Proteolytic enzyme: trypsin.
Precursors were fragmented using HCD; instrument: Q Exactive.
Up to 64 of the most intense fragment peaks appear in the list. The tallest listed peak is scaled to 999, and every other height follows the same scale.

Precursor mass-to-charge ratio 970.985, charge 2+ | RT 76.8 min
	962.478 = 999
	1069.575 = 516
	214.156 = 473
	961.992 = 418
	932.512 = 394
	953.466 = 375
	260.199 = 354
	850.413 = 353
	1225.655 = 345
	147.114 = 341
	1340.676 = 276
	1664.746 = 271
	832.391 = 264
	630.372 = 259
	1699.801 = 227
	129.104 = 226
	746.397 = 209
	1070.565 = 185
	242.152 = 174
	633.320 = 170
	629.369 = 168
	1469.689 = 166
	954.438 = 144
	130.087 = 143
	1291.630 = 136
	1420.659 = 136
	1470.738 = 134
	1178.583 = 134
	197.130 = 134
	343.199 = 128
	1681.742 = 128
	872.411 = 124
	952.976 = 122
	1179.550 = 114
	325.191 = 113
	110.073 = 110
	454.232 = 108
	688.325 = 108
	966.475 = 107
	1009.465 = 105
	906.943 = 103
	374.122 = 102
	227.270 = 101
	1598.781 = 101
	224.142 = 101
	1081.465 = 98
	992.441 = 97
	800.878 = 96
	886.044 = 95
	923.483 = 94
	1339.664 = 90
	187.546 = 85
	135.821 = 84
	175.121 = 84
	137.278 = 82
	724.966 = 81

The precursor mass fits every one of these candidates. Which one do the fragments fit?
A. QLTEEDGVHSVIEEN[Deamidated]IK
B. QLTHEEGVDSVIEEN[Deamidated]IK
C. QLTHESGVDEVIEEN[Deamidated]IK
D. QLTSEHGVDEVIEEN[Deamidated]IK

A = QLTEEDGVHSVIEEN[Deamidated]IK. The b and y ion matches total 17 for A, 13 for B, 11 for C and 11 for D.

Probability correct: 98%
Assignments: 110.073 (immonium H), 129.104 (y1-H2O), 130.087 (y1-NH3), 147.114 (y1), 214.156 (a2), 224.142 (b2-H2O), 242.152 (b2), 260.199 (y2), 325.191 (b3-H2O), 343.199 (b3), 374.122 (internal EED), 454.232 (b4-H2O), 633.320 (y5), 746.397 (y6), 832.391 (b15-H2O^2), 850.413 (y15^2), 872.411 (b8), 906.943 (y16^2), 932.512 (y8), 961.992 (parent-H2O^2), 962.478 (parent-NH3^2), 992.441 (b9-NH3), 1009.465 (b9), 1069.575 (y9), 1225.655 (y11), 1291.630 (b12-NH3), 1340.676 (y12), 1420.659 (b13-NH3), 1469.689 (y13), 1598.781 (y14), 1664.746 (b15-NH3), 1681.742 (b15), 1699.801 (y15)